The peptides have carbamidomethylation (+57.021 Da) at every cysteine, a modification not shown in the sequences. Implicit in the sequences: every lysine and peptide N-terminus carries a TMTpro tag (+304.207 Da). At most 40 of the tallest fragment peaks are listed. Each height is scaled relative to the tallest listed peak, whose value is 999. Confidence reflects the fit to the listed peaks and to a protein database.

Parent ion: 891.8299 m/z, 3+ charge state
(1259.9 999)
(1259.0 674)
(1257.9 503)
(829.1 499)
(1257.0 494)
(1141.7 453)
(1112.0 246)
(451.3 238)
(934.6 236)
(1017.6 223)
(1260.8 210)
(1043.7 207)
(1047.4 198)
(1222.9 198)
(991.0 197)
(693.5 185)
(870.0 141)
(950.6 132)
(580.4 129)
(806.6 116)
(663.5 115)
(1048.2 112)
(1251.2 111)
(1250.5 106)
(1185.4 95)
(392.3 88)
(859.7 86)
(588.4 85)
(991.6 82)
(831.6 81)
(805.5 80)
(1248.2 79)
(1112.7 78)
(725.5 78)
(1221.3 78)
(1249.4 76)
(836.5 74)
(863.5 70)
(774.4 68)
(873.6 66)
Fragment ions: {"y1": 451.3, "y2": 580.4, "y3": 693.5, "y4": 806.6, "y8++": 829.1, "y11++": 950.6, "y12++": 1043.7, "y14++": 1141.7, "b1": 392.3, "b3": 588.4, "b4": 774.4, "b5": 831.6, "b7": 1017.6, "b8++": 725.5, "b9++": 805.5, "b10++": 870.0, "b11++": 934.6, "b12++": 991.0, "b14++": 1112.0}
Interpretation: SPVWGADKCEELLEK
Assignment confidence: very high, 99%
Mods: only the fixed ones; Molecular formula: C101[13C]21H196N22[15N]6O35S; Mass error: +0.5 ppm; Protein match: Core histone macro-H2A.1 (MACROH2A1, O75367); Position in protein: 275-289; Precursor neutral mass: 2672.468 Da; Cleavage: one end was not made by the enzyme

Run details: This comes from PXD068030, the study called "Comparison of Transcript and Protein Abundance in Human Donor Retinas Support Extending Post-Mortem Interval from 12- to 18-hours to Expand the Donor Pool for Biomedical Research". Sample species: Homo sapiens. Experimental condition: material: retina (macular punch inferior to fovea); mixed in multiplex: post-mortem interval 12 h and 18 h, 7 donors; fraction: high pH fraction 29% acetonitrile. Proteins were subjected to digestion with trypsin. MS2 spectra: CID, acquired on Orbitrap Eclipse. Fragment tolerance: 0.5 m/z.